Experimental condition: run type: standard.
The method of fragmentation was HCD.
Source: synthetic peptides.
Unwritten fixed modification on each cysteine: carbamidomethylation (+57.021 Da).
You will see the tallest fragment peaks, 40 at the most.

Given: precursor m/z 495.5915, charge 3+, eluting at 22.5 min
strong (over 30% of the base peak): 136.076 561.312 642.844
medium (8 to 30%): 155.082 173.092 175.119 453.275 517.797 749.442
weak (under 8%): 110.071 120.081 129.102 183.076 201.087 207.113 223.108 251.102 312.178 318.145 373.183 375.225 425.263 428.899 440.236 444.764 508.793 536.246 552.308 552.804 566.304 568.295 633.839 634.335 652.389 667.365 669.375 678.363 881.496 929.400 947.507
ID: EAYSERPGGLLHR (prob. 99%)
Modifications: none
Formula: C64H101N21O20
Calculated mass: 1483.7532 Da
Share of listed intensity explained: 92%
Neutral mass: 1483.753 Da
Order taken from the database: G8-L10
Peak identities: imm. H = 110.071 | imm. Y = 136.076 | internal-PG = 155.082 | a2 = 173.092 | y1 = 175.119 | b2-18 = 183.076 | b2 = 201.087 | internal-YS-28 = 223.108 | internal-YS = 251.102 | y2 = 312.178 | internal-SER = 373.183 | y7^2+ = 375.225 | y3 = 425.263 | y11^3+ = 428.899 | y8-17^2+ = 444.764 | y8^2+ = 453.275 | y9-18^2+ = 508.793 | y9^2+ = 517.797 | internal-YSER = 536.246 | y10-18^2+ = 552.308 | y10-17^2+ = 552.804 | y10^2+ = 561.312 | y11-18^2+ = 633.839 | y11-17^2+ = 634.335 | y11^2+ = 642.844 | y6 = 652.389 | y12^2+ = 678.363 | y7 = 749.442